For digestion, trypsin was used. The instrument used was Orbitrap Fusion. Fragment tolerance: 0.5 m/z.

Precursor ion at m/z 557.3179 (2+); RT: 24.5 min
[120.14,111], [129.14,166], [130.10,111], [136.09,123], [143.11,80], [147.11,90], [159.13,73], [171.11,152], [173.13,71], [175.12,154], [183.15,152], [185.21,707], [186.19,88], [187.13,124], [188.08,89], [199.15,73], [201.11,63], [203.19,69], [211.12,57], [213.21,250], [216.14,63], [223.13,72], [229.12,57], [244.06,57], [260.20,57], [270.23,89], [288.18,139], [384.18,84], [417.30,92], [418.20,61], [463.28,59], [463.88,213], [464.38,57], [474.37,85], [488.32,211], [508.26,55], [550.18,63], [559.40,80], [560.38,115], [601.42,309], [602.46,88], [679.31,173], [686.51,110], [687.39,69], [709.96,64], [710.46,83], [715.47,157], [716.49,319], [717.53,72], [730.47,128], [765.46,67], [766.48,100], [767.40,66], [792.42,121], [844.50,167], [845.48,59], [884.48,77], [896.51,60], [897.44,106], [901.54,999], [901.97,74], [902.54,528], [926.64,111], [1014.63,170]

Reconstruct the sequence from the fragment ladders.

The neutral mass calculated from the precursor m/z 557.3179 and charge 2+ is 1112.621 Da.

Starting from water plus a proton (19.018), the y series reads from the C-terminus:
y1 175.12: +156.10 = R
y2 288.18: +113.06 = L/I
y3 417.30: +129.12 = E
y4 488.32: +71.02 = A
y5 601.42: +113.10 = L/I
y6 730.47: +129.05 = E
y7 844.50: +114.03 = N
y8 901.54: +57.04 = G
y9 1014.63: +113.09 = L/I
Step from the final y ion to the whole peptide (MH+): 99.00 = V

b series (read from the N-terminus; start 1.007, a proton):
b2 213.21: +212.20 = a gap (could be D + P, or L/I + V, in either order)
b3 270.23: +57.02 = G
b4 384.18: +113.95 = N

Matched peptide: VLGNELAEIR. Calculated mass: 1112.619 Da. These steps cannot tell L from I.

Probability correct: 99%
Peak identities: 175.12 -> y1; 185.21 -> a2; 213.21 -> b2; 270.23 -> b3; 288.18 -> y2; 384.18 -> b4; 417.30 -> y3; 488.32 -> y4; 601.42 -> y5; 602.46 -> y5 iso1; 730.47 -> y6; 844.50 -> y7; 845.48 -> y7 iso1; 884.48 -> y8-NH3; 901.54 -> y8; 1014.63 -> y9